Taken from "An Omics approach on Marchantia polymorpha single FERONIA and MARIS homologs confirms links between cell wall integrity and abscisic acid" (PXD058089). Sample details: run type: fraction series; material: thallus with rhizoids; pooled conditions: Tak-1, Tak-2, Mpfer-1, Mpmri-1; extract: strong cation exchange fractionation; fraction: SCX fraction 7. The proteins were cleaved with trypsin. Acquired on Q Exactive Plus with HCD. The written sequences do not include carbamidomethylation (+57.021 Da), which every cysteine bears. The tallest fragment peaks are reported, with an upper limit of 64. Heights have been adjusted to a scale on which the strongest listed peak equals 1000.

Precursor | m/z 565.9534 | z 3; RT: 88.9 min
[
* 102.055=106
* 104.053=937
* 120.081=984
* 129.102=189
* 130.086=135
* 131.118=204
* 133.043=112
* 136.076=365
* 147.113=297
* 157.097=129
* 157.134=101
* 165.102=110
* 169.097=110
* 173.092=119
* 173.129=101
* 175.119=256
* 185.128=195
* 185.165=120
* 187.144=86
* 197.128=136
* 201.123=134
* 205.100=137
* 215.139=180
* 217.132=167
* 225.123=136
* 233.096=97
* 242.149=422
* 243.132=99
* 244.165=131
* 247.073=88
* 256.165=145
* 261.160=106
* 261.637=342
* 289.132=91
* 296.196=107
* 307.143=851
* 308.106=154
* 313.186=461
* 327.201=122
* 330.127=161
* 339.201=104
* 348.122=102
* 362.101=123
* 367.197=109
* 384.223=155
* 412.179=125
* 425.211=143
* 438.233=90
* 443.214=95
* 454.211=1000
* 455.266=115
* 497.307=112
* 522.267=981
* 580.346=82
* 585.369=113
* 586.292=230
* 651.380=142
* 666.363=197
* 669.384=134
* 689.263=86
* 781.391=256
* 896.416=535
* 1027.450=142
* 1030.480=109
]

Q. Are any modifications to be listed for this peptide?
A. Modifications to report: none.

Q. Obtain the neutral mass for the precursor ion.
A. Taking the proton mass 1.00728 off the m/z and then multiplying by 3 gives 1694.838 Da.

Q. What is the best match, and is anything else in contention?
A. LQALAATMDDVIFCK
Confidence: very strong

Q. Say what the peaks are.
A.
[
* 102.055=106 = n/a
* 104.053=937 = imm(M)
* 120.081=984 = imm(F)
* 129.102=189 = y1-H2O
* 130.086=135 = y1-NH3
* 131.118=204 = n/a
* 133.043=112 = imm(C(cam))
* 136.076=365 = n/a
* 147.113=297 = y1
* 157.097=129 = n/a
* 157.134=101 = int AL-CO
* 165.102=110 = n/a
* 169.097=110 = n/a
* 173.092=119 = int AT
* 173.129=101 = n/a
* 175.119=256 = n/a
* 185.128=195 = int AL
* 185.165=120 = n/a
* 187.144=86 = n/a
* 197.128=136 = n/a
* 201.123=134 = n/a
* 205.100=137 = int TM-CO
* 215.139=180 = n/a
* 217.132=167 = n/a
* 225.123=136 = b2-NH3
* 233.096=97 = int TM
* 242.149=422 = b2
* 243.132=99 = n/a
* 244.165=131 = n/a
* 247.073=88 = int MD
* 256.165=145 = int ALA
* 261.160=106 = int IF
* 261.637=342 = n/a
* 289.132=91 = y2-H2O
* 296.196=107 = n/a
* 307.143=851 = y2
* 308.106=154 = int FC
* 313.186=461 = b3
* 327.201=122 = int ALAA
* 330.127=161 = int DDV
* 339.201=104 = n/a
* 348.122=102 = int TMD
* 362.101=123 = int MDD
* 367.197=109 = n/a
* 384.223=155 = int QALA
* 412.179=125 = n/a
* 425.211=143 = n/a
* 438.233=90 = n/a
* 443.214=95 = int DDVI
* 454.211=1000 = y3
* 455.266=115 = n/a
* 497.307=112 = b5
* 522.267=981 = n/a
* 580.346=82 = n/a
* 585.369=113 = n/a
* 586.292=230 = n/a
* 651.380=142 = b7-H2O
* 666.363=197 = y5
* 669.384=134 = n/a
* 689.263=86 = n/a
* 781.391=256 = y6
* 896.416=535 = y7
* 1027.450=142 = y8
* 1030.480=109 = b10
]